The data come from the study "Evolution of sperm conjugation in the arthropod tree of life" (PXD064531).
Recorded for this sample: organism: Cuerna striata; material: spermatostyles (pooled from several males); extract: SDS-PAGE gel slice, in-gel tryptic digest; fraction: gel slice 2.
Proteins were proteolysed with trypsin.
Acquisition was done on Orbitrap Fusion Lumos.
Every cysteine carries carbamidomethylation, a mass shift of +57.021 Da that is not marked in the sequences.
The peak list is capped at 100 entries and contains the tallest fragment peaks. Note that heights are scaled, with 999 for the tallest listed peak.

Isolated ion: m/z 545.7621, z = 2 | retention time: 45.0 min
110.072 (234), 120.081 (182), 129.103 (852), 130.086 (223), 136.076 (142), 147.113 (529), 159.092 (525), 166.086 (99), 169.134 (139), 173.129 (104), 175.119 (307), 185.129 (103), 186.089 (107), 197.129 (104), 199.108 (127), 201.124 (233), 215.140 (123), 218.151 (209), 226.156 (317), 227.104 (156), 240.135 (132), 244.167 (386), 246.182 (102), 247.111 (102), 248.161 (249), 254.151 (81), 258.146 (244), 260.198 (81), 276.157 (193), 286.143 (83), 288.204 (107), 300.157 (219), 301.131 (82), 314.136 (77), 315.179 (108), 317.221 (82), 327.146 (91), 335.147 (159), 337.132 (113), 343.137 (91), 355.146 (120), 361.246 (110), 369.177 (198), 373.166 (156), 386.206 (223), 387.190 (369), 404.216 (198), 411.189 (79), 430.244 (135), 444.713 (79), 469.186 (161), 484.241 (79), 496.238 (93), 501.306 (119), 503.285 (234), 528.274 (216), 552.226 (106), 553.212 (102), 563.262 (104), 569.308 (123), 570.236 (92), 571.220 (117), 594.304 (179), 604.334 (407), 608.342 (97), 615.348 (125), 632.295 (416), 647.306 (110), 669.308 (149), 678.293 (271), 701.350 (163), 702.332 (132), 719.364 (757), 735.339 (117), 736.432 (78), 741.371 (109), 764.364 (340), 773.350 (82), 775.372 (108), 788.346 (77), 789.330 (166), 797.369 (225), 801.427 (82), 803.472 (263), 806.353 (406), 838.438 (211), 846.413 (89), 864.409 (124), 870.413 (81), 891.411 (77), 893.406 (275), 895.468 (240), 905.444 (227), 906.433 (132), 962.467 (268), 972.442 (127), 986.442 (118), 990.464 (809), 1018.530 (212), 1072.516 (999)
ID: QGWDTVQEK
Reliability: 0.99
Next best: none
PTMs: none; Monoisotopic mass: 1089.5091 Da; Precursor error: +0.5 ppm; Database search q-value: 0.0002; Protein: Tetraspanin (g.35923, A0A1B6FNG8); Residues: 165-173; Precursor neutral mass: 1089.510 Da; Order not shown by the fragments: none
Fragment matches:
| m/z | ion |
|---|---|
| 129.103 | y1-H2O |
| 130.086 | y1-NH3 |
| 147.113 | y1 |
| 159.092 | imm(W) |
| 186.089 | b2 |
| 258.146 | y2-H2O |
| 276.157 | y2 |
| 355.146 | b3-NH3 |
| 386.206 | y3-H2O |
| 387.190 | y3-NH3 |
| 404.216 | y3 |
| 444.713 | y7-NH3^2 |
| 469.186 | b4-H2O |
| 503.285 | y4 |
| 570.236 | b5-H2O |
| 571.220 | b5-NH3 |
| 604.334 | y5 |
| 669.308 | b6-H2O |
| 701.350 | y6-H2O |
| 702.332 | y6-NH3 |
| 719.364 | y6 |
| 797.369 | b7-H2O |
| 905.444 | y7 |
| 962.467 | y8 |